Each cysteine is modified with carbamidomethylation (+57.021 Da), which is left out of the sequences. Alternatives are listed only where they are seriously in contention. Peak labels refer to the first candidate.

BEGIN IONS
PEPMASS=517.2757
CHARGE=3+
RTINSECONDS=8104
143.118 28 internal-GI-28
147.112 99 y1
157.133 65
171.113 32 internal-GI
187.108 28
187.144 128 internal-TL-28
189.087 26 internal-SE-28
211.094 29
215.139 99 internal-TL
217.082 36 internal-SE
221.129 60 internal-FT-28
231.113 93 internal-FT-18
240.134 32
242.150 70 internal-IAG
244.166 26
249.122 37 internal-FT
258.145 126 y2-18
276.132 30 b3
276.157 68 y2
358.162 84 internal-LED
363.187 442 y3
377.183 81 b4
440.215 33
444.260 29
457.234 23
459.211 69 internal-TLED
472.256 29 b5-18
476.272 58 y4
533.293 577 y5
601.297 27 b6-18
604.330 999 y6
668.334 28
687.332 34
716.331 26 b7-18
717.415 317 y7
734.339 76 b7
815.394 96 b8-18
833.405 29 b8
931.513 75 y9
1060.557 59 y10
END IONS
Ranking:
1) GAFTLEDVIAGISEK: confident, 99%
Modifications: none
Elemental formula: C69H112N16O24
Calculated monoisotopic mass: 1548.8035 Da
Precursor mass error: +1.1 ppm
Share of listed intensity explained: 92%
Bond coverage: 12 of 14
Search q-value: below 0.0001
From protein: Nucleoside triphosphate pyrophosphohydrolase (B9G79_11400, A0A1Z3NDE8)
Location: 110-124
Protein's organism: Bdellovibrio bacteriovorus
Order not fixed by the main ion series: G1-F3

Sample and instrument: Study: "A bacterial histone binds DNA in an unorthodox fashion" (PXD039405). Recorded for this sample: organism: Bdellovibrio bacteriovorus; material: cells; extract: whole cell extract; method: Q Exactive, HCD, 120 min gradient. Proteolysis: trypsin. Frag. method: HCD.